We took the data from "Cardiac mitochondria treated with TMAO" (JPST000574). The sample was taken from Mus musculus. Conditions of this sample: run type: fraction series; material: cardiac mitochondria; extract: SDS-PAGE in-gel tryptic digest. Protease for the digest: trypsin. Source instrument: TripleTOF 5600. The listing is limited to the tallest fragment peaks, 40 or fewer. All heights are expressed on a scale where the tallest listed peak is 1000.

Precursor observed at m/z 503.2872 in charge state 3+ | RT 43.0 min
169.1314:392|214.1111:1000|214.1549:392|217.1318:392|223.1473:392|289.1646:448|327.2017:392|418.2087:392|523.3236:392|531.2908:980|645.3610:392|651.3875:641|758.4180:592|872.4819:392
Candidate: NVLPVLNNLLENR
Match confidence: near certain
Mods: none; Formula: C66H114N20O20; Theoretical neutral mass: 1506.8518 Da; Mass error: -8.0 ppm; Explained intensity: 53%; Bonds covered: 6 of 12; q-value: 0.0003; Protein: von Willebrand factor A domain-containing protein 8 (Vwa8, Q8CC88); Protein positions: 183-195; Protein's organism: Mus musculus; Order not fixed by the main ion series: N1-L3, P4-V5, L6-N7, N8-L9, N12-R13
Fragment assignments: 289.1646 = y(2), 327.2017 = b(3), 418.2087 = y(3), 523.3236 = b(5), 531.2908 = y(4), 651.3875 = int. PVLNNL, 758.4180 = y(6)